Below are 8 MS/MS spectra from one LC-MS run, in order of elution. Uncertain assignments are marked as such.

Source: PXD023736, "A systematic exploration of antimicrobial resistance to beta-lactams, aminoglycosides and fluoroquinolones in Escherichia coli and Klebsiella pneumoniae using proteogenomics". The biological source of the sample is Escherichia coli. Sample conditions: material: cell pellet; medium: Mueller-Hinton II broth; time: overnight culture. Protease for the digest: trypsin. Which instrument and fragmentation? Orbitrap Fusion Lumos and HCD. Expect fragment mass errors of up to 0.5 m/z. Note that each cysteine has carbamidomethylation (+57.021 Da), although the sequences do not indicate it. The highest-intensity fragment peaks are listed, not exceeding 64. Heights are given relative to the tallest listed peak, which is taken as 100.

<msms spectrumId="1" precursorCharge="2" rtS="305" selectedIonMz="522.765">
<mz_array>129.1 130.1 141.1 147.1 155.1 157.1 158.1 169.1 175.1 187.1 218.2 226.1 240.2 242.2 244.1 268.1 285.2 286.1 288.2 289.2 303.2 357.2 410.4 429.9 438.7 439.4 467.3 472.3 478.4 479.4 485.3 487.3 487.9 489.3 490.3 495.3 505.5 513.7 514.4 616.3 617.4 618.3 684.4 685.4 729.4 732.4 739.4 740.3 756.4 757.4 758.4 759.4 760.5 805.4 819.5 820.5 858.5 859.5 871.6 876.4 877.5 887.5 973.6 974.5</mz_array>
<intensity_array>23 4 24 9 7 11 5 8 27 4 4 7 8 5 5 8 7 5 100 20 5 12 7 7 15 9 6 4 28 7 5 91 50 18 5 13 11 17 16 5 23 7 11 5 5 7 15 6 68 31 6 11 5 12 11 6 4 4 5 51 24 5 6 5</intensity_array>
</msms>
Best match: APGSDKWQR
Conf.: confident
Lower-ranked matches: none close
Assigned peaks: 141.1 [a2+], 157.1 [y1-H2O+], 169.1 [b2+], 175.1 [y1+], 226.1 [b3+], 303.2 [y2+], 438.7 [y7++], 472.3 [y3-NH3+], 478.4 [y8-H2O++], 487.3 [y8++], 489.3 [y3+], 490.3 [y3+ isotope], 513.7 [p-H2O++], 617.4 [y4+], 618.3 [y4+ isotope], 732.4 [y5+], 819.5 [y6+], 820.5 [y6+ isotope], 858.5 [y7-H2O+], 859.5 [y7-NH3+], 876.4 [y7+], 877.5 [y7+ isotope], 973.6 [y8+]

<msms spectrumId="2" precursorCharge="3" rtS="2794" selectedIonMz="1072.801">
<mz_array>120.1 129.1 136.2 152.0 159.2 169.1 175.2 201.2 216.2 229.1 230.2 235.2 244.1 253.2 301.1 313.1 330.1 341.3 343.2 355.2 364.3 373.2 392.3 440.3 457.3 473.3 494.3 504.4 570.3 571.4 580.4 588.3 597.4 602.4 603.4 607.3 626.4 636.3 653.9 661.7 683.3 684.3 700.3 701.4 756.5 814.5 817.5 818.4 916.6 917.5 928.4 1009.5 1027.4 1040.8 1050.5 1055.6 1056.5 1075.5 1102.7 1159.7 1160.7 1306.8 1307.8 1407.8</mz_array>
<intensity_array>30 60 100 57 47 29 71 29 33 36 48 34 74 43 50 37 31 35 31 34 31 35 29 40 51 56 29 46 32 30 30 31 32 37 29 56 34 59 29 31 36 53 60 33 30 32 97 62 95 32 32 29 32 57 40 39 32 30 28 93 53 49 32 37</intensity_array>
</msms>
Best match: NDAMHDPM[Oxidation]VNESYCETFGWVSKENLAR
Conf.: tentative
Lower-ranked matches: NDAM[Oxidation]HDPMVNESYCETFGWVSKENLAR - tentative
The doubt is over which residue is modified.
Assigned peaks, assuming the first: 120.1 [imm. F], 136.2 [imm. Y], 159.2 [imm. W], 175.2 [y1+], 230.2 [b2+], 301.1 [b3+], 341.3 [y3-H2O+], 473.3 [y4+], 602.4 [y5+], 653.9 [y11++], 684.3 [b6+], 817.5 [y7+], 818.4 [y7+ isotope], 916.6 [y8+], 917.5 [y8+ isotope], 928.4 [b8+], 1009.5 [b9-H2O+], 1027.4 [b9+], 1102.7 [y9+], 1159.7 [y10+], 1160.7 [y10+ isotope], 1306.8 [y11+], 1307.8 [y11+ isotope], 1407.8 [y12+]

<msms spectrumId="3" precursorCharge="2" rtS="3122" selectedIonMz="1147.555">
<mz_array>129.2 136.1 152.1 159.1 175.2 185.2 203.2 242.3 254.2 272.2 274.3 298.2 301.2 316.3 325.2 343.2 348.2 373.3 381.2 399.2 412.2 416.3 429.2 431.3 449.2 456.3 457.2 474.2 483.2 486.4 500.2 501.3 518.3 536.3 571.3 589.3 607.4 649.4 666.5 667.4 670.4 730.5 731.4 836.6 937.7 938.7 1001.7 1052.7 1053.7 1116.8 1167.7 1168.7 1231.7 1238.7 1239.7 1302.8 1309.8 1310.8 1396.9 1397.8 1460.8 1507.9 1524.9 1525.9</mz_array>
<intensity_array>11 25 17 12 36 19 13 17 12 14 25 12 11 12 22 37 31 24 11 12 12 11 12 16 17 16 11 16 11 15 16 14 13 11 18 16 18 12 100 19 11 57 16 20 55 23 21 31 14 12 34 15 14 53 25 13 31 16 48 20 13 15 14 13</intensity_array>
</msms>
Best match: ASTTMDVQSAADDTGLPM[Oxidation]LVVR
Conf.: confident
Lower-ranked matches: none close
Assigned peaks: 159.1 [b2+], 175.2 [y1+], 242.3 [b3-H2O+], 274.3 [y2+], 343.2 [b4-H2O+], 373.3 [y3+], 486.4 [y4+], 589.3 [b6-H2O+], 607.4 [b6+], 730.5 [y6+], 731.4 [y6+ isotope], 1001.7 [y9+], 1231.7 [y11+], 1302.8 [y12+], 1460.8 [y14+]

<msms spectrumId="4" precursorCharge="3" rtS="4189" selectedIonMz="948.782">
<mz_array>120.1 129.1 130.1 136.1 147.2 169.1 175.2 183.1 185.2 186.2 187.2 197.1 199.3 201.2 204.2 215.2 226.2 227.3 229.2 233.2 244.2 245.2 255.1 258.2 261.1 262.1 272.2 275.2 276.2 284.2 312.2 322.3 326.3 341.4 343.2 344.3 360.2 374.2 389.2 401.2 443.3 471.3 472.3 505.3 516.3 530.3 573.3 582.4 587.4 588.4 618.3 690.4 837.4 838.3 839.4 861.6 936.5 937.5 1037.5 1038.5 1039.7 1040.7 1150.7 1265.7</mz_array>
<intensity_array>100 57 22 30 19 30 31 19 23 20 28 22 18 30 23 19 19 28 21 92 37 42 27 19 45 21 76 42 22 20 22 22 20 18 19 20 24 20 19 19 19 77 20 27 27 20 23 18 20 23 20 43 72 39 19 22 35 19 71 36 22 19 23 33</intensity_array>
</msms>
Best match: FIEDLLDKSDAANFDITVFCEEPR
Conf.: confident
Lower-ranked matches: none close
Assigned peaks: 120.1 [imm. F], 175.2 [y1+], 201.2 [y3++], 233.2 [a2+], 261.1 [b2+], 272.2 [y2+], 401.2 [y3+], 505.3 [b4+], 530.3 [y4+], 618.3 [b5+], 690.4 [y5+], 837.4 [y6+], 838.3 [y6+ isotope], 936.5 [y7+], 937.5 [y7+ isotope], 1037.5 [y8+], 1038.5 [y8+ isotope], 1150.7 [y9+], 1265.7 [y10+]

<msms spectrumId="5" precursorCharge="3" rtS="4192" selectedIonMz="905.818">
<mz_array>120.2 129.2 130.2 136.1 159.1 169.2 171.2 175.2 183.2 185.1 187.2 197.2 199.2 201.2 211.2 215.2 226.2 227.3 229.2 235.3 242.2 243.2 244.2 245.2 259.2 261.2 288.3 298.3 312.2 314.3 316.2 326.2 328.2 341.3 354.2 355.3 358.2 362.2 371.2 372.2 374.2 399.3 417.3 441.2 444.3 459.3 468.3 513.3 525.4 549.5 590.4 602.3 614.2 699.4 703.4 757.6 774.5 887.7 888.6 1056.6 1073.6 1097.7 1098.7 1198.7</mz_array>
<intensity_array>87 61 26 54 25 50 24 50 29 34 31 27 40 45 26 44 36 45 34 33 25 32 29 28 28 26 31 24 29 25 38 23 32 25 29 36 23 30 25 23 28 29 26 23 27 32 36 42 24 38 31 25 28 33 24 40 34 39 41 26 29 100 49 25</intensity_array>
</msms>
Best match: PQQNYLDELTPAFTPLLAIKEASR
Conf.: fairly confident
Lower-ranked matches: none close
Assigned peaks: 120.2 [imm. F], 136.1 [imm. Y], 175.2 [y1+], 226.2 [b2+], 326.2 [a3+], 354.2 [b3+], 444.3 [y4-H2O+ or y8++], 468.3 [b4+], 549.5 [y10++], 590.4 [y5+], 703.4 [y6+], 757.6 [y14++], 774.5 [y7+], 887.7 [y8+], 1097.7 [y10+], 1098.7 [y10+ isotope], 1198.7 [y11+]

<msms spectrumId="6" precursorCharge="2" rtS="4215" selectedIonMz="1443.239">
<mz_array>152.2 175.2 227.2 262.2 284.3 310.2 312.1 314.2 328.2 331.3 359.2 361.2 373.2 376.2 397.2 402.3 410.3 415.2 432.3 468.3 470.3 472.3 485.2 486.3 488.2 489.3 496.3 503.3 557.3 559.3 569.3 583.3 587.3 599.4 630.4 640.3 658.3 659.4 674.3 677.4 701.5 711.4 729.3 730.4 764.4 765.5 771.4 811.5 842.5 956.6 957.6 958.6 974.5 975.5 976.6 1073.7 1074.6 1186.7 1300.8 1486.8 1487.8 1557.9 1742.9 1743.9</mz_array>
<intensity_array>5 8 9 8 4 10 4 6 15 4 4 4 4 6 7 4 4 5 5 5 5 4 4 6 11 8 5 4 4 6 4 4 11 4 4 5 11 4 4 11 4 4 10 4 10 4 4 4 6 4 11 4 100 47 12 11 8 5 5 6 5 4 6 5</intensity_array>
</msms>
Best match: LTSPETCVAAIGQAGENLVPLSGMLNSR
Conf.: fairly confident
Lower-ranked matches: none close
Assigned peaks: 175.2 [y1+], 262.2 [y2+], 284.3 [b3-H2O+], 359.2 [y3-NH3+], 376.2 [y3+], 472.3 [y4-NH3+], 489.3 [y4+], 677.4 [y6+], 764.4 [y7+], 765.5 [y7+ isotope], 771.4 [b7-H2O+], 956.6 [y9-H2O+], 957.6 [y9-NH3+], 958.6 [y9-NH3+ isotope], 974.5 [y9+], 975.5 [y9+ isotope], 1073.7 [y10+], 1074.6 [y10+ isotope], 1186.7 [y11+], 1300.8 [y12+], 1486.8 [y14+], 1487.8 [y14+ isotope], 1742.9 [y17+], 1743.9 [y17+ isotope]

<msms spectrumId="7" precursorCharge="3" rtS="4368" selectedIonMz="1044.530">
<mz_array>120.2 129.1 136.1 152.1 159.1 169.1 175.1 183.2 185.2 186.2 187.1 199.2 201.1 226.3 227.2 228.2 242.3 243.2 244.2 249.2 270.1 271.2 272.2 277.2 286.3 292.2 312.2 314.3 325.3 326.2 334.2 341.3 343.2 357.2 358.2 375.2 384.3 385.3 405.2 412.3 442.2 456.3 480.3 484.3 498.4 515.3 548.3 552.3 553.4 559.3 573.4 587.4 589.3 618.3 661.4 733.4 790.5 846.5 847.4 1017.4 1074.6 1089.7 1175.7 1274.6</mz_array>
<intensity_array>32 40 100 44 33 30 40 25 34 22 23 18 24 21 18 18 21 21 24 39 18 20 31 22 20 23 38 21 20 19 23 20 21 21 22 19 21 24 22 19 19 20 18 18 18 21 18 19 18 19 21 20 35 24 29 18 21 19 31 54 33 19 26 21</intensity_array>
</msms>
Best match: YIGAYTALMDGRLDAVVFTGGIGENAAMVR
Conf.: fairly confident
Lower-ranked matches: none close
Assigned peaks: 120.2 [imm. F], 136.1 [imm. Y], 175.1 [y1+], 249.2 [a2+], 277.2 [b2+], 334.2 [b3+], 405.2 [y3+ or b4+], 661.4 [y6+], 790.5 [y7+], 847.4 [y8+], 1017.4 [y10+ or y20++], 1074.6 [y11+ or y21++], 1175.7 [y12+]

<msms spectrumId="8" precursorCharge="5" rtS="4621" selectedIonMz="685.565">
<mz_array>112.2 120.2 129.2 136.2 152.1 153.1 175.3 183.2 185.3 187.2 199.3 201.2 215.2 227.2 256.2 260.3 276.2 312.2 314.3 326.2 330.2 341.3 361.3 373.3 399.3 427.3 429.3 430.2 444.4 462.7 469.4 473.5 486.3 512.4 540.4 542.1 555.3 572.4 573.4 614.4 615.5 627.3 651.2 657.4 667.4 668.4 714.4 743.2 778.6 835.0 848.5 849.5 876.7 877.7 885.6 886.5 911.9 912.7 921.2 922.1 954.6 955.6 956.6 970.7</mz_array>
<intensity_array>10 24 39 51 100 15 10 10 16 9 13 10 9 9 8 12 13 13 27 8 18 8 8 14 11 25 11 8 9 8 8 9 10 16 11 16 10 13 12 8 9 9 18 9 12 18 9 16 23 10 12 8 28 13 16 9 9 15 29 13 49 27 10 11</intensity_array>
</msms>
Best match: GSMDAHEVNSLREEITAVLAAFKPQDQVVLR
Conf.: fairly confident
Lower-ranked matches: none close
Assigned peaks: 120.2 [imm. F], 175.3 [y1+], 276.2 [b3+], 486.3 [y4+], 614.4 [y5+], 615.5 [y10++], 778.6 [b14++], 835.0 [b15++], 885.6 [b16++], 921.2 [b17++], 954.6 [y8+], 955.6 [y8+ isotope], 970.7 [b18++]